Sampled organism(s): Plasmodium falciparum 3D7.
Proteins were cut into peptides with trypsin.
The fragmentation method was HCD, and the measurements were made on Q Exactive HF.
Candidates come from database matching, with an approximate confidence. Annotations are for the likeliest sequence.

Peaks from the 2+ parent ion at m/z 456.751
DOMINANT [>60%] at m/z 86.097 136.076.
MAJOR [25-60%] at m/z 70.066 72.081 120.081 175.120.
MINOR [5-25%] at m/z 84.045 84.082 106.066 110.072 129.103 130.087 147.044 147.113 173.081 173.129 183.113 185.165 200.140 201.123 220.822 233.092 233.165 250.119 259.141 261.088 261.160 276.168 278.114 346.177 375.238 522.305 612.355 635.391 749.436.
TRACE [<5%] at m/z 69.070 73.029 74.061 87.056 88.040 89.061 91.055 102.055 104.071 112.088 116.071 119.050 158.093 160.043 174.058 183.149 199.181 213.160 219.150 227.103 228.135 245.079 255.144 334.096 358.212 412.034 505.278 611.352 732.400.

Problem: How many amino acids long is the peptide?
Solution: It contains 7 residues.

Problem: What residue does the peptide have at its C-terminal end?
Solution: Residue: arginine (R).

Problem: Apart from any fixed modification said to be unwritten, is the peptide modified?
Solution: No, nothing to report.

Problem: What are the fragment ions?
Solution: 72.081 immonium V; 74.061 immonium T; 86.097 immonium L/I; 87.056 immonium N; 112.088 immonium R-17; 120.081 immonium F; 136.076 immonium Y; 158.093 y1-17; 173.129 int VT-28; 175.120 y1; 183.113 int VT-18; 200.140 int NI-28; 201.123 int VT; 228.135 int NI; 233.165 int IF-28; 250.119 a2; 259.141 y2-17; 261.088 b2-17; 261.160 int IF; 276.168 y2; 278.114 b2; 358.212 y3-17; 375.238 y3; 505.278 y4-17; 522.305 y4; 635.391 y5; 732.400 y6-17; 749.436 y6

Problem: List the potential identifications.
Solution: YNIFVTR
Certainty: 99%

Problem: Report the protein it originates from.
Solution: Uncharacterized protein (PF3D7_1128000.1, Q8II83), residues 827 to 833 (not unique: other genes encoding it, 1).

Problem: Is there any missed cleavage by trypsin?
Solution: There are none.